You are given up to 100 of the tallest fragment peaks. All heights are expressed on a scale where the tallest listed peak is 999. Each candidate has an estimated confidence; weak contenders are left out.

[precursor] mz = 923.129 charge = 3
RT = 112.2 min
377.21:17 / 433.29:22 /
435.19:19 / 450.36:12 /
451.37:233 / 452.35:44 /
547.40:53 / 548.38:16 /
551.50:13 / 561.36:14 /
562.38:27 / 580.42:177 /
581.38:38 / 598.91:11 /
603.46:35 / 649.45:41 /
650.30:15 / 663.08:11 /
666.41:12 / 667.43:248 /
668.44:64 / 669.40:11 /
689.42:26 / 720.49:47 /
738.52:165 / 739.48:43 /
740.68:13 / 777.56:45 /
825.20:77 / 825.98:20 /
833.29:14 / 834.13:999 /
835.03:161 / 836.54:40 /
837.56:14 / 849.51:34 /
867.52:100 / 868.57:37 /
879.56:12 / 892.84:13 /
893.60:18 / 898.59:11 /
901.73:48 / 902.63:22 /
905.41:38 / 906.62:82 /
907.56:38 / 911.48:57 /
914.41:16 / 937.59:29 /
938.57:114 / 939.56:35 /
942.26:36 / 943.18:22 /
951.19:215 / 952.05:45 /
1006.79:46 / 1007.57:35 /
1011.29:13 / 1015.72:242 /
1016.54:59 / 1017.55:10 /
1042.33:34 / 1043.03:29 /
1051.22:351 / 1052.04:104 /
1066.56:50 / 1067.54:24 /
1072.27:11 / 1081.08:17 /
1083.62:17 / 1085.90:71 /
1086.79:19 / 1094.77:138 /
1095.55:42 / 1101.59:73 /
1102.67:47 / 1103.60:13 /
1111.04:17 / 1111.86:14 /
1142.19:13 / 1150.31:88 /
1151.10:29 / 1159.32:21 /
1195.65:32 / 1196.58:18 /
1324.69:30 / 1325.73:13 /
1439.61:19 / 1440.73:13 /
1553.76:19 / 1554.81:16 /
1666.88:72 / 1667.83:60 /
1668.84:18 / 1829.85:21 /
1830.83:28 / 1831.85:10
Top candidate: [TMTpro]-QQQFTEEEDNLYAEASEK[TMTpro]
How sure: secure
Close rivals: none
Bonds covered: 15 of 17
Protein match: Centrosome-associated protein 350 (CEP350, Q5VT06)
Residues: 2697-2714
Measured neutral mass: 2766.365 Da
Residues whose order the peaks leave open: D9-N10
Annotation: 433.29 is b1 | 451.37 is y1 | 452.35 is y1 iso1 | 562.38 is y2-H2O | 580.42 is y2 | 581.38 is y2 iso1 | 649.45 is y3-H2O | 650.30 is y3-H2O iso1 | 667.43 is y3 | 668.44 is y3 iso1 | 689.42 is b3 | 738.52 is y4 | 739.48 is y4 iso1 | 777.56 is b10^2 | 834.13 is b11^2 | 836.54 is b4 | 837.56 is b4 iso1 | 849.51 is y5-H2O | 867.52 is y5 | 868.57 is y5 iso1 | 906.62 is b12-H2O^2 | 937.59 is b5 | 938.57 is y6 | 939.56 is y6 iso1 | 951.19 is b13^2 | 1015.72 is b14^2 | 1051.22 is b15^2 | 1066.56 is b6 | 1067.54 is b6 iso1 | 1094.77 is b16^2 | 1101.59 is y7 | 1102.67 is y7 iso1 | 1150.31 is b17-H2O^2 | 1195.65 is b7 | 1196.58 is b7 iso1 | 1324.69 is b8 | 1325.73 is b8 iso1 | 1553.76 is b10 | 1554.81 is b10 iso1 | 1666.88 is b11 | 1667.83 is b11 iso1 | 1829.85 is b12 | 1830.83 is y13 | 1831.85 is y13 iso1

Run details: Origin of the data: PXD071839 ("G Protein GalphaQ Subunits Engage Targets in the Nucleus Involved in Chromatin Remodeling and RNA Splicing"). Taxon: Homo sapiens. Digested with trypsin. Instrument: Orbitrap Fusion (fragmentation by CID). Expect fragment mass errors of up to 0.5 m/z.